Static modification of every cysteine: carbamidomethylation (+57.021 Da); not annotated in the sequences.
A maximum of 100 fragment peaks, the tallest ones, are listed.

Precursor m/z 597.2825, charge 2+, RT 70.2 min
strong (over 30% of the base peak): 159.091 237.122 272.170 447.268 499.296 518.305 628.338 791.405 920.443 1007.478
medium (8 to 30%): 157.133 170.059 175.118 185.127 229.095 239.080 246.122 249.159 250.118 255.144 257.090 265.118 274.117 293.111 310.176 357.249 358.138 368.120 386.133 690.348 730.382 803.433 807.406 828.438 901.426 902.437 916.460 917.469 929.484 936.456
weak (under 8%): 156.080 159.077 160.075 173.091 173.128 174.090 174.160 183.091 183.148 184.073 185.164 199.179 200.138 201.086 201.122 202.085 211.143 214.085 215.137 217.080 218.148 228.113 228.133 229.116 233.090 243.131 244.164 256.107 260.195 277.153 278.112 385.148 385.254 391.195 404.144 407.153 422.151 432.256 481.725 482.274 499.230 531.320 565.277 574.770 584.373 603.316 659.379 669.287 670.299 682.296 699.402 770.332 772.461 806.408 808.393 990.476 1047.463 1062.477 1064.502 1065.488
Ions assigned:
| m/z | ion |
|---|---|
| 175.118 | y1+ |
| 272.170 | y2+ |
| 385.254 | y3+ |
| 499.296 | y4+ |
| 628.338 | y5+ |
| 791.405 | y6+ |
| 920.443 | y7+ |
| 1007.478 | y8+ |
| 274.117 | b2+ |
| 255.144 | y2-NH3+ |
| 482.274 | y4-NH3+ |
| 902.437 | y7-H2O+ |
| 256.107 | b2-H2O+ |
| 385.148 | b3-H2O+ |
| 246.122 | a2+ |
| 404.144 | internal EYE-H2O |
| 407.153 | internal YEN |
| 422.151 | internal EYE |
| 159.091 | imm. W |
Top hit: WSEYENIPR (confidence 99%)
Mods: none
Elemental formula: C54H76N14O17
Monoisotopic mass: 1192.5513 Da
Explained intensity: 40%
Cleavages seen: 8 of 8
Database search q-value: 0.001
Precursor neutral mass: 1192.550 Da
Order not shown by the fragments: none

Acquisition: Proteolysis was carried out with trypsin. Run on Q Exactive.